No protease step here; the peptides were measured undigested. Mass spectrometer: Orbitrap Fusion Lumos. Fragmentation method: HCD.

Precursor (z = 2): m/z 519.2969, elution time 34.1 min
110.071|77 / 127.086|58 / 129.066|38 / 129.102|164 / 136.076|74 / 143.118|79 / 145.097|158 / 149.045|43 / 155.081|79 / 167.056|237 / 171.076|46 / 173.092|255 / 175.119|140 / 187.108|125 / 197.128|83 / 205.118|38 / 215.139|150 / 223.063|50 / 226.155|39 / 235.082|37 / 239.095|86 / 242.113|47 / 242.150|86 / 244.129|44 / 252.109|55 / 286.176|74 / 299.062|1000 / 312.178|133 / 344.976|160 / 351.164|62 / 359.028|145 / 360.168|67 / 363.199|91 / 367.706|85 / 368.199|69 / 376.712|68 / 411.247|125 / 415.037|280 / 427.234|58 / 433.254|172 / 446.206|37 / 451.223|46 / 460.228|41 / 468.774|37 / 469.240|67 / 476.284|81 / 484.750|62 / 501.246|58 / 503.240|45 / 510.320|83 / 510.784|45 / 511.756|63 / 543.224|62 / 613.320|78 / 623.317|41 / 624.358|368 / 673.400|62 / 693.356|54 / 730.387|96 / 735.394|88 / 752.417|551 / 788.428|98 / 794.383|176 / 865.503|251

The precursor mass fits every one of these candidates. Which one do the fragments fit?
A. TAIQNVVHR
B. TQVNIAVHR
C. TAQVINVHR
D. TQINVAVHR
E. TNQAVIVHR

Answer: A (TAIQNVVHR). Matching the b and y ions to the spectrum gives 12 for A, 4 for B, 7 for C, 4 for D and 4 for E.

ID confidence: 99%
Fragment assignments: 175.12 [y1]; 312.18 [y2]; 411.25 [y3]; 510.32 [y4]; 624.36 [y5]; 752.42 [y6]; 376.71 [y6^2]; 865.50 [y7]; 433.25 [y7^2]; 468.77 [y8^2]; 173.09 [b2]; 286.18 [b3]; 735.39 [y6-17]; 368.20 [y6-17^2]; 155.08 [b2-18]; 145.10 [a2]; 510.78 [prec-17^2]; 110.07 [H immonium]